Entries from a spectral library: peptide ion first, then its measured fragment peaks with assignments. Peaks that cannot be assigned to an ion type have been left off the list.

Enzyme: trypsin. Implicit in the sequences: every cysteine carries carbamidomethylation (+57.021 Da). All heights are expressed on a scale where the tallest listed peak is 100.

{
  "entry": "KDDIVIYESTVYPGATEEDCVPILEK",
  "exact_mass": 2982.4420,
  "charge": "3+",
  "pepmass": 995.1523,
  "mass_to_charge": [129.102, 130.086, 136.075, 147.113, 155.081, 183.149, 211.144, 226.118, 244.129, 258.145, 276.155, 293.113, 327.166, 389.239, 424.232, 453.270, 456.210, 488.753, 571.308, 585.251, 599.375, 656.395, 684.391, 698.444, 770.372, 779.374, 847.452, 858.471, 860.906, 973.496, 976.493, 1045.519, 1063.532, 1102.544, 1146.567, 1164.580, 1214.565, 1231.592, 1245.637, 1263.641, 1332.635, 1403.677, 1408.695, 1426.709, 1460.698, 1557.744, 1720.804],
  "intensity": [11, 9, 66, 17, 12, 9, 8, 22, 7, 10, 16, 9, 7, 22, 7, 13, 7, 8, 25, 9, 100, 4, 43, 7, 15, 78, 26, 18, 30, 15, 18, 7, 8, 35, 24, 16, 7, 16, 19, 33, 24, 7, 9, 29, 11, 49, 8],
  "annotation": ["y1-18", "y1-17", "imm(Y)", "y1", "PG internal", "PI-28 internal", "PI internal", "b2-18", "b2", "y2-18", "y2", "YE internal", "PGAT internal", "y3", "b7^2", "PILE internal", "PGATE internal", "b8^2", "b5", "PGATEE internal", "y5", "a6", "b6", "y6", "y14-18^2", "y14^2", "b7", "y7", "y15^2", "y8", "b8", "b9-18", "b9", "y9", "b10-18", "b10", "y10-17", "y10", "b11-18", "b11", "y11", "y12", "b12-18", "b12", "y13", "y14", "y15"]
}
Confidence in the match: almost certain

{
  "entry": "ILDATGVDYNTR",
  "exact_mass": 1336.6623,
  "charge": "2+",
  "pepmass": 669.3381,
  "mass_to_charge": [136.075, 159.076, 175.119, 187.071, 199.180, 201.123, 227.175, 229.118, 270.108, 288.119, 300.155, 342.202, 390.208, 401.203, 553.270, 571.309, 767.369, 824.387, 908.408, 925.434, 996.471, 1093.485, 1111.498, 1224.579],
  "intensity": [9, 3, 9, 4, 71, 3, 22, 9, 3, 4, 9, 34, 3, 3, 44, 3, 16, 74, 3, 51, 50, 13, 100, 13],
  "annotation": ["imm(Y)", "TG internal", "y1", "DA internal", "a2", "LD-28 internal", "b2", "LD internal", "DAT-18 internal", "DAT internal", "LDA internal", "b3", "y3", "LDAT internal", "y4", "b6", "y6", "y7", "y8-17", "y8", "y9", "y10-18", "y10", "y11"]
}
Confidence in the match: almost certain

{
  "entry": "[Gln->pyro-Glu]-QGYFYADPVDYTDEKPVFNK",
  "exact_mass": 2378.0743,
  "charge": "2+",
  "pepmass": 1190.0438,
  "mass_to_charge": [120.081, 129.102, 130.086, 136.075, 147.113, 169.133, 197.128, 217.081, 244.129, 261.156, 283.143, 304.128, 311.138, 312.156, 332.123, 350.134, 408.224, 427.181, 451.196, 475.218, 479.191, 497.203, 587.319, 604.344, 614.259, 642.254, 678.325, 691.293, 713.290, 732.438, 767.878, 776.386, 833.900, 861.479, 925.374, 976.507, 1077.553, 1240.620, 1355.646, 1534.750, 1551.767, 1649.773, 1666.790, 1737.827],
  "intensity": [86, 11, 6, 25, 9, 15, 14, 12, 3, 14, 16, 5, 8, 20, 12, 18, 17, 6, 67, 6, 100, 11, 6, 60, 23, 46, 6, 12, 12, 14, 7, 41, 9, 20, 3, 12, 16, 22, 22, 6, 46, 3, 11, 11],
  "annotation": ["imm(F)", "y1-18", "y1-17", "imm(Y)", "y1", "PV-28 internal", "PV internal", "TD internal", "y2-17", "y2", "YF-28 internal", "a3", "YF internal", "DPV internal", "b3", "YAD internal", "y3", "DPVD internal", "a4", "PVDY internal", "b4", "FYAD internal", "y5-17", "y5", "a5", "b5", "y11^2", "PVDYTD internal", "b6", "y6", "y13-17^2", "y13^2", "y14^2", "y7", "b8", "y8", "y9", "y10", "y11", "y13-17", "y13", "y14-17", "y14", "y15"]
}
Confidence in the match: almost certain

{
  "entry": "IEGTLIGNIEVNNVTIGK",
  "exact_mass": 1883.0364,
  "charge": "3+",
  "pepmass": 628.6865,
  "mass_to_charge": [102.055, 129.102, 130.086, 147.113, 201.123, 204.134, 215.139, 243.134, 317.218, 328.161, 383.192, 401.202, 418.266, 486.292, 496.275, 514.285, 517.332, 631.377, 745.419, 780.424, 798.431, 844.488, 973.528],
  "intensity": [28, 68, 32, 63, 41, 79, 89, 68, 49, 26, 47, 35, 84, 26, 33, 53, 24, 29, 92, 25, 42, 100, 83],
  "annotation": ["imm(E)", "y1-18", "y1-17", "y1", "y4-17^2", "y2", "a2", "b2", "y3", "VNN internal", "b4-18", "b4", "y4", "a5", "b5-18", "b5", "y5", "y6", "y7", "b8-18", "b8", "y8", "y9"]
}
Confidence in the match: almost certain